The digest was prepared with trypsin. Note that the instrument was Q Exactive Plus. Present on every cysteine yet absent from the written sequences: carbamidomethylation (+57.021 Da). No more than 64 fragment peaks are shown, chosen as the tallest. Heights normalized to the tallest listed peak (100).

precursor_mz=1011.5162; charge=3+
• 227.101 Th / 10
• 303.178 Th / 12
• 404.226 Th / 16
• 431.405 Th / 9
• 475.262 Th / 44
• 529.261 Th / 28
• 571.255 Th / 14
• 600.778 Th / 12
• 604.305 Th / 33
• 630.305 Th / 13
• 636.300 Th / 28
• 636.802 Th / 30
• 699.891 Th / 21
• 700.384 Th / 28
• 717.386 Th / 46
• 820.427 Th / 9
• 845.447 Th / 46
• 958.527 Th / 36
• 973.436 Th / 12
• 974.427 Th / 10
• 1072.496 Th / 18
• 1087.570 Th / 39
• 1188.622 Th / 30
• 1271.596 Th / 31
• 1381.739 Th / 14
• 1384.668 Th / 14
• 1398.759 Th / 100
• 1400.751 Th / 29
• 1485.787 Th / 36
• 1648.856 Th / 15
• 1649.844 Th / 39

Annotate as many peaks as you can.
y2 at 303.18, y3 at 404.23, y4 at 475.26, b6 at 529.26, internal PDMVQ at 571.26, y5 at 604.31, b7 at 630.31, y12++ at 699.89, y6 at 717.39, y7 at 845.45, y8 at 958.53, b10 at 973.44, b11 at 1072.50, y9 at 1087.57, y10 at 1188.62, b13 at 1271.60, y12-NH3 at 1381.74, b14 at 1384.67, y12 at 1398.76, y13 at 1485.79, y14 at 1648.86

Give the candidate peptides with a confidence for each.
VSN(+0.98)GGITPDMVQAIYSPLTELQLEATQR (fairly high)

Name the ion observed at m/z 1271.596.
The signal at m/z 1271.596 corresponds to b13, namely the first 13 residues (VSNGGITPDMVQA), charge 1+.

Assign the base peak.
That's y12 at m/z 1398.759, in other words the last 12 residues (PLTELQLEATQR), charge 1+.

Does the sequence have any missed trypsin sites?
No missed cleavages.

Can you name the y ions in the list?
y2, y3, y4, y5, y6, y7, y8, y9, y10, y12, y13 and y14.